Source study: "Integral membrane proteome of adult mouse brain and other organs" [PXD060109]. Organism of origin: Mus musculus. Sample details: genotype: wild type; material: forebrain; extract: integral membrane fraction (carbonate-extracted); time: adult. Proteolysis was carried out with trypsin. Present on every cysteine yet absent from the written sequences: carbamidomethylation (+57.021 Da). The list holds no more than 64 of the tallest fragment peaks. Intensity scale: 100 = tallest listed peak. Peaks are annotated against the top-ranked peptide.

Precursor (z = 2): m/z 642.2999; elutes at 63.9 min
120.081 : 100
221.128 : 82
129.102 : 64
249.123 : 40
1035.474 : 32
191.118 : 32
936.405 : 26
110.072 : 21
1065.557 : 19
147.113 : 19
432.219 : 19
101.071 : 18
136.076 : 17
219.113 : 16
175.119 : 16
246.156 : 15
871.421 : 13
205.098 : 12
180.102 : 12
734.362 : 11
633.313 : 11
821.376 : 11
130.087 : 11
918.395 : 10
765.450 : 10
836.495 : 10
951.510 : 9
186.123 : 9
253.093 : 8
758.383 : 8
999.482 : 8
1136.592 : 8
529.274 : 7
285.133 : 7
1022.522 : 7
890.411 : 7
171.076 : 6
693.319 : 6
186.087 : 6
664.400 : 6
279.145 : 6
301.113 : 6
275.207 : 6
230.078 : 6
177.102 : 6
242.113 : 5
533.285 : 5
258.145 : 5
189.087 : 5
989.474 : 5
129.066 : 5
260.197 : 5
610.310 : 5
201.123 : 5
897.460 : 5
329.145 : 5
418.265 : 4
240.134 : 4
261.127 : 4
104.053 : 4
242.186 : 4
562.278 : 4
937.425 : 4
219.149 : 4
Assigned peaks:
* 101.071 = internal GA-CO
* 120.081 = F immonium
* 129.066 = internal GA
* 129.102 = y1-H2O
* 130.087 = y1-NH3
* 147.113 = y1
* 201.123 = internal SI
* 221.128 = a2
* 242.186 = y2-H2O
* 249.123 = b2
* 260.197 = y2
* 418.265 = y4
* 533.285 = y5
* 693.319 = y6
* 821.376 = y8
* 918.395 = y9-H2O
* 936.405 = y9
* 1035.474 = y10
Plausible peptides:
  TFVS(+27.99)GACDASIK [90%]
Modifications: formylation on S4; Molecular formula: C54H86N14O20S; Theoretical neutral mass: 1282.5864 Da; Error: -0.9 ppm; Bonds covered: 8 of 11; Order not shown by the fragments: T1-F2, G5-A6, A9-S10